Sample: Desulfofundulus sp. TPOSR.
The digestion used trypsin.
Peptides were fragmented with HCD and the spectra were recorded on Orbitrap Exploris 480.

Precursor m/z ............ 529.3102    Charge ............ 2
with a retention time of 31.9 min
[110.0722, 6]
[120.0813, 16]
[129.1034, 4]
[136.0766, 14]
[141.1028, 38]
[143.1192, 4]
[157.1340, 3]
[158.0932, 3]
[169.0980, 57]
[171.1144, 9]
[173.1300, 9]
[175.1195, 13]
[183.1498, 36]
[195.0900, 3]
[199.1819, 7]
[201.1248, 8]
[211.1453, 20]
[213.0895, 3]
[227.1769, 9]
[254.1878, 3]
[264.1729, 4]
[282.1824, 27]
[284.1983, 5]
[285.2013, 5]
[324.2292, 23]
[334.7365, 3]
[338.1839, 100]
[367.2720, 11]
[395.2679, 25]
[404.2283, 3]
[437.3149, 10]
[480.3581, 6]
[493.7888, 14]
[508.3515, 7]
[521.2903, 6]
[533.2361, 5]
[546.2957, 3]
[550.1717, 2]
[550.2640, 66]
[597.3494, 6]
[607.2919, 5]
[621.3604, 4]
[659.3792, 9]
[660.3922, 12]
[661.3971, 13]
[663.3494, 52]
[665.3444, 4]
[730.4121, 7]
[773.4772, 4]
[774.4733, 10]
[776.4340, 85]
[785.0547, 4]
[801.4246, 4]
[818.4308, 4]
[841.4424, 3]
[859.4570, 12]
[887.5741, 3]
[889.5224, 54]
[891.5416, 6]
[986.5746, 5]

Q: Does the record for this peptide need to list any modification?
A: No modification to report.

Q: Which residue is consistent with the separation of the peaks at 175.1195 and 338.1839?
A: Gap of 163.0644 observed, consistent with residue mass 163.0633 for tyrosine (Y).

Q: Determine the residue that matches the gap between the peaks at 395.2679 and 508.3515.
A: The distance between the peaks is 113.0836, which fits the residue mass of leucine or isoleucine (L/I), 113.0841.

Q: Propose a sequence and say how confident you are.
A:
* APILLPDYR, 0.99

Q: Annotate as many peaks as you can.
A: 175.1195 (y1 +R), 338.1839 (y2 +Y), 550.2640 (y4 +PD), 663.3494 (y5 +L), 776.4340 (y6 +L), 889.5224 (y7 +I), 986.5746 (y8 +P), 493.7888 (y8^2), 169.0980 (b2 +AP), 282.1824 (b3 +I), 395.2679 (b4 +L), 508.3515 (b5 +L), 158.0932 (y1-17), 533.2361 (y4-17), 264.1729 (b3-18), 141.1028 (a2), 254.1878 (a3), 367.2720 (a4), 480.3581 (a5), 183.1498 (int. PI-28), 199.1819 (int. IL-28), 211.1453 (int. PI), 213.0895 (int. PD), 227.1769 (int. IL), 324.2292 (int. PIL), 437.3149 (int. PILL), 136.0766 (immonium Y)

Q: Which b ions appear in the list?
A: b2, b3, b4 and b5.

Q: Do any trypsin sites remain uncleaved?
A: The peptide contains none.

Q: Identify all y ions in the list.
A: y1, y2, y4, y5, y6, y7 and y8.

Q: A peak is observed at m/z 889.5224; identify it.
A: m/z 889.5224 is identified as y7, representing the last 7 residues (ILLPDYR), charge 1+.